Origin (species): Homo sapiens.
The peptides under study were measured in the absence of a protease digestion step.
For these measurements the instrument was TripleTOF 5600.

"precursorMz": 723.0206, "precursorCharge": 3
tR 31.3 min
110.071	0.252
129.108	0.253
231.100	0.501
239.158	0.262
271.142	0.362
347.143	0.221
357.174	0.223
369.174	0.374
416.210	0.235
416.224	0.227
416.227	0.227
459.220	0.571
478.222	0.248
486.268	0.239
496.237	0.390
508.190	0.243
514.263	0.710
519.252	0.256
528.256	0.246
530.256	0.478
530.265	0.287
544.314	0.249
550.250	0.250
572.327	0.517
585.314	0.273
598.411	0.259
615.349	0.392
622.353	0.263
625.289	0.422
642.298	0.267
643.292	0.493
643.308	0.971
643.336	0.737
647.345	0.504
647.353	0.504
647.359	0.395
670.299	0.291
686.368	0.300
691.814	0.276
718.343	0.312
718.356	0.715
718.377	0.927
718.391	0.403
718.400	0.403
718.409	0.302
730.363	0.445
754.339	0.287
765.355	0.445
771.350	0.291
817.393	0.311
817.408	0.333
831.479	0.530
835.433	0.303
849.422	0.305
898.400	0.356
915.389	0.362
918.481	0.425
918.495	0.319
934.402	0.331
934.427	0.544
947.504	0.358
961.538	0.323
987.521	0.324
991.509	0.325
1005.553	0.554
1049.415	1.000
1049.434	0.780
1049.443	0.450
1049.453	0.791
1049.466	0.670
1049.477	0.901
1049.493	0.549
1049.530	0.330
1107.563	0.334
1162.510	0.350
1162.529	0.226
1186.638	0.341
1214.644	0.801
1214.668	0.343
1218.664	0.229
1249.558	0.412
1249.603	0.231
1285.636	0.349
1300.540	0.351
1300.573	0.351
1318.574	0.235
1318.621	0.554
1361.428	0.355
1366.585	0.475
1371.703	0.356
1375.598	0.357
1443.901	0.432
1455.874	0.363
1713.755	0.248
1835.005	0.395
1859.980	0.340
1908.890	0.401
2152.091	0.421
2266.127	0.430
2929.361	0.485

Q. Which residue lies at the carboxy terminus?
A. Glycine, G.

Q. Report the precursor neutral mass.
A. The m/z less the proton mass (1.00728), all multiplied by 3, is 2166.040 Da.

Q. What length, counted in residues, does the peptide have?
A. The peptide is 21 residues long.

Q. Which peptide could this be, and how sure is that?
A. DPSTLEQYDLSSLAKSEGGLG
Confidence in the match: firm

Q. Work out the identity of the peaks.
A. internal EGGL (357.17); internal AKSE (416.21); y9^2 (416.23); b5-H2O (496.24); b5 (514.26); y6 (519.25); b6-H2O (625.29); b6 (643.29); y7 (647.35); y8 (718.38); b7-NH3 (754.34); b7 (771.35); y9 (831.48); y10 (918.50); b8 (934.43); y11-H2O (987.52); y11 (1005.55); b9 (1049.44); b10 (1162.53); b11 (1249.56); b12-H2O (1318.57)

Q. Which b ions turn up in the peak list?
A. b5, b6, b7, b8, b9, b10 and b11.

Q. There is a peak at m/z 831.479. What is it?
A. m/z 831.479 corresponds to y9, i.e. the last 9 residues (LAKSEGGLG), charge 1+.

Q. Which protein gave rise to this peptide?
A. Cation-independent mannose-6-phosphate receptor (IGF2R, P11717), residues 771 to 791.

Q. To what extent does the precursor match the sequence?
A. From the calculated m/z, 723.0182, an error of +3.3 ppm follows.